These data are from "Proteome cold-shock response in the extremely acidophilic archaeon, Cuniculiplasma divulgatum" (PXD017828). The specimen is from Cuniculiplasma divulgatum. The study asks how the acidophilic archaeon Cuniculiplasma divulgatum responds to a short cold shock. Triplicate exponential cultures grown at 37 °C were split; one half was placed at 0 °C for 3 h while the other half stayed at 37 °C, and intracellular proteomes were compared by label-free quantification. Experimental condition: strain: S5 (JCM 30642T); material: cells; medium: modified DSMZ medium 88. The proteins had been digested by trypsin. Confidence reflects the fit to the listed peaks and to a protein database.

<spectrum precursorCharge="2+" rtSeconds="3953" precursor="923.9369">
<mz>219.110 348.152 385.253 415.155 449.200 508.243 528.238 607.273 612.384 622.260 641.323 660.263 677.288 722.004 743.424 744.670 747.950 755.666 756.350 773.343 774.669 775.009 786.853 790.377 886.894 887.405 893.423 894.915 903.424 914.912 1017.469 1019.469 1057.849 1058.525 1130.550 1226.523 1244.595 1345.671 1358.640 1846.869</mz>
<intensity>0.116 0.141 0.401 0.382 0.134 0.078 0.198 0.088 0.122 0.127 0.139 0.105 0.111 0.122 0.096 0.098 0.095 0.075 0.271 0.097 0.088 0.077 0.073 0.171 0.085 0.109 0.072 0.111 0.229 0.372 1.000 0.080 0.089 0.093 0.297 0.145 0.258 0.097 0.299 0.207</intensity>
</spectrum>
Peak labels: y3 (385.25); y5 (612.38); y6 (743.42); y11 (1345.67); p (1846.87)
Best hit: AEDSVNDEMLMNIPLR - very likely
PTMs: none; Elemental formula: C76H127N21O28S2; Monoisotopic mass: 1845.8601 Da; Precursor error: -0.5 ppm; Explained intensity: 13%; Bonds covered: 4 of 15; Protein match: Large ribosomal subunit protein eL31 (rpl31e, A0A1N5WUC9); Protein positions: 2-17; Species: Cuniculiplasma divulgatum; Observed mass: 1845.859 Da